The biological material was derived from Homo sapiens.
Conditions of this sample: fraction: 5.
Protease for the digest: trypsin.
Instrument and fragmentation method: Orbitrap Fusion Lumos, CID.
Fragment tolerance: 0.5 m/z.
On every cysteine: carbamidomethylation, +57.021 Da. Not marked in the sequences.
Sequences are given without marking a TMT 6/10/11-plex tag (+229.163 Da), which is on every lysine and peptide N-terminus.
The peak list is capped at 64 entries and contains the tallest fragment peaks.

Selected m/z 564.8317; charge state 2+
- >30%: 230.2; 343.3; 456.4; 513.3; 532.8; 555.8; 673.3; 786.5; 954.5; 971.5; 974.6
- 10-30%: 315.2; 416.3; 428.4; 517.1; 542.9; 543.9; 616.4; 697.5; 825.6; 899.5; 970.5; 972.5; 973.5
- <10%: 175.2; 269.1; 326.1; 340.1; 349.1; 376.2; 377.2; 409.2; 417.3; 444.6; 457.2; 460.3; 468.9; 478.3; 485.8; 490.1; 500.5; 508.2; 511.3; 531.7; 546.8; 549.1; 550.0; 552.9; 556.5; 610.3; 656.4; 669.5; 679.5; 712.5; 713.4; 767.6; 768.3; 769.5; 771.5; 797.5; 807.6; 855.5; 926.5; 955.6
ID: LLGPSQER - very high, 99%
Modified residues: only the fixed ones
Formula: C46[13C]4H86N13[15N]O15
Bonds covered: 6 of 7
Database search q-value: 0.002
Protein: HAUS augmin-like complex subunit 4 (HAUS4, Q9H6D7)
Taxon: Homo sapiens
Residues whose order the peaks leave open: P4-S5
Annotation:
y1 175.2
a1 315.2
b1 343.3
a2 428.4
b2 456.4
b2 iso1 457.2
b3 513.3
precursor-H2O^2+ 555.8
y5 616.4
y6-NH3 656.4
y6 673.3
b5-H2O 679.5
b5 697.5
y7-NH3 769.5
y7 786.5
b6-H2O 807.6
b6 825.6
b7 954.5
b7 iso1 955.6